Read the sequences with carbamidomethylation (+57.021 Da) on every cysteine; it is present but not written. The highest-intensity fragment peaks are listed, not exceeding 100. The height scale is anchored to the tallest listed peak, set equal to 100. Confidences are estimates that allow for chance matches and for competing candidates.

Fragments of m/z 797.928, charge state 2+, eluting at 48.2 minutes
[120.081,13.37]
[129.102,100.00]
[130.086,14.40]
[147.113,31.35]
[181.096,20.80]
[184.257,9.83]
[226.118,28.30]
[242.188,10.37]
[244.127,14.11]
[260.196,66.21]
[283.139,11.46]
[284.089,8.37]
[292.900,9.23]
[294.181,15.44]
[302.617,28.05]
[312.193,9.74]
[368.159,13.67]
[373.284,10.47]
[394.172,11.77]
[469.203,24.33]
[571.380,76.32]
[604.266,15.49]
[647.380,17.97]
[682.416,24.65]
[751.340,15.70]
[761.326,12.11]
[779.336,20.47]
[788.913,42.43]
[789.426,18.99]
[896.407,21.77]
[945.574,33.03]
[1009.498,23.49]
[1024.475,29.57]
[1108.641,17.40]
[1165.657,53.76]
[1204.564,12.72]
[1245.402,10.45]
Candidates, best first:
  EGDKGYFVQPTILK (almost certain, 99%)
Mods: none | Elemental formula: C74H115N17O22 | Explained intensity: 78% | Bond coverage: 9 of 13 | Protein: aldehyde dehydrogenase (NAD(+)) (ASPBRDRAFT_33923, A0A1L9U790) | Protein positions: 367-380 | Species: Aspergillus brasiliensis | Measured neutral mass: 1593.841 Da | Order not fixed by the main ion series: E1-D3, F7-V8, P10-T11
Fragment annotation:
* 147.113 = y1
* 260.196 = y2
* 373.284 = y3
* 571.380 = y5
* 945.574 = y8
* 1108.641 = y9
* 1165.657 = y10
* 647.380 = y11²⁺
* 896.407 = b8
* 1024.475 = b9
* 129.102 = y1-H2O
* 130.086 = y1-NH3
* 682.416 = y6-NH3
* 284.089 = b3-H2O
* 469.203 = b5-H2O
* 779.336 = b7-H2O
* 1204.564 = b11-H2O
* 788.913 = precursor-H2O²⁺
* 226.118 = internal QP
* 244.127 = internal DK
* 294.181 = internal PTI-H2O
* 312.193 = internal PTI
* 368.159 = internal GYF
* 120.081 = immonium F

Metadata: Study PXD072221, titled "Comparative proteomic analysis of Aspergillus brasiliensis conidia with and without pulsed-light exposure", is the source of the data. Sample organism: Aspergillus brasiliensis CBS 101740. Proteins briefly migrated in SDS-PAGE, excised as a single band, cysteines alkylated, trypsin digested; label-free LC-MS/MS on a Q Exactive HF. Recorded for this sample: strain: CBS 101740; material: conidia; treatment: pulsed light; dose: 1.24 J/cm2. The protease here was trypsin. Instrument for these spectra: Q Exactive HF.